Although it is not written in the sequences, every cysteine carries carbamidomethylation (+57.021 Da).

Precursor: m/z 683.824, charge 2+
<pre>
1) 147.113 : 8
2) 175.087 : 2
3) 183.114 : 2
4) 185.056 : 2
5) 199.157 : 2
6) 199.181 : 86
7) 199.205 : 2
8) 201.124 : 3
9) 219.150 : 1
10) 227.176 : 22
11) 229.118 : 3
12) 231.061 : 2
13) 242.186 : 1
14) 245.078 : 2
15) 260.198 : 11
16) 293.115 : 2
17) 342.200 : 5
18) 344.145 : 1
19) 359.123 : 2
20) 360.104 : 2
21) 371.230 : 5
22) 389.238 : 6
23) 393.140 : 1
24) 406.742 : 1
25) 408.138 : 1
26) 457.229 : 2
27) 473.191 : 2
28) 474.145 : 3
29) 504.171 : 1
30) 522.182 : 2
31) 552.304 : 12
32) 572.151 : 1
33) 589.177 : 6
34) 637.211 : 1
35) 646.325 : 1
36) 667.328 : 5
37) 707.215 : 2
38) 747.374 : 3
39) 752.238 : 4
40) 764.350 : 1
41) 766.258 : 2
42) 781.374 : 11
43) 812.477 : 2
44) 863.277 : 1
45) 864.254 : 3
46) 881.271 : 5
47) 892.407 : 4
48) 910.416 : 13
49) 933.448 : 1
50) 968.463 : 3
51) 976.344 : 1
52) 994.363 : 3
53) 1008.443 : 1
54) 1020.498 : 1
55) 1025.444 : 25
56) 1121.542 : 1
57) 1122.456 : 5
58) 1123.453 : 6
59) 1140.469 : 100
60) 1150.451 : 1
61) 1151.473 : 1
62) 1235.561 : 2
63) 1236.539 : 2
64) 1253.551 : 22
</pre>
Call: LLDDENDYELK (confidence 0.99)
Mods: none; Calculated mass: 1365.6300 Da; Matched intensity: 86%; Backbone bonds with an ion: 10 of 10; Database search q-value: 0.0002; Protein's organism: Ramazzottius varieornatus; Precursor neutral mass: 1365.633 Da; Order taken from the database: none
Ions assigned:
147.113 → y1
199.181 → a2
201.124 → int(LD-28)
227.176 → b2
229.118 → int(LD)
231.061 → int(DD)
242.186 → y2-18
245.078 → int(DE)
260.198 → y2
293.115 → int(YE)
342.200 → b3
344.145 → int(LDD)
359.123 → int(DEN)
360.104 → int(DDE)
371.230 → y3-18
389.238 → y3
393.140 → int(NDY)
408.138 → int(DYE)
457.229 → b4
473.191 → int(LDDE)
474.145 → int(DDEN)
522.182 → int(ENDY)
552.304 → y4
667.328 → y5
764.350 → y6-17
781.374 → y6
892.407 → y7-18
910.416 → y7
1025.444 → y8
1122.456 → y9-18
1123.453 → y9-17
1140.469 → y9
1236.539 → y10-17
1253.551 → y10

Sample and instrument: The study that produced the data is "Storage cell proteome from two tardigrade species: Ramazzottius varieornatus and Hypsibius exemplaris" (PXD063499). The study covers Ramazzottius varieornatus and Hypsibius exemplaris. The sample: material: storage cells; treatment: starved 48 h. Digestion of the proteins employed trypsin. The spectra come from Orbitrap Exploris 480, and fragmentation was by HCD.